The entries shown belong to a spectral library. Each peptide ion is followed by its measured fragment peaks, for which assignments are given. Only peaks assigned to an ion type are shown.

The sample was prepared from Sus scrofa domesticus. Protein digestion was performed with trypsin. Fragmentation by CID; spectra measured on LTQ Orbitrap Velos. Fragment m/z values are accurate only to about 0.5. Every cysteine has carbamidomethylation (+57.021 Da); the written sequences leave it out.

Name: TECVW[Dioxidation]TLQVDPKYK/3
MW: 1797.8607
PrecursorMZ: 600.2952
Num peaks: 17
203.04 9 a2
231.10 10 b2
310.32 2 y2
391.24 5 b3
523.78 9 y12+++
535.32 20 y4
536.28 3 y4 isotope
546.47 7 y9++
650.44 6 y5
655.64 9 y10++
705.02 16 y11++
749.46 6 y6
785.15 100 y12++
809.45 6 b6
810.48 3 b6 isotope
849.66 4 y13++
877.61 6 y7
Confidence: fairly confident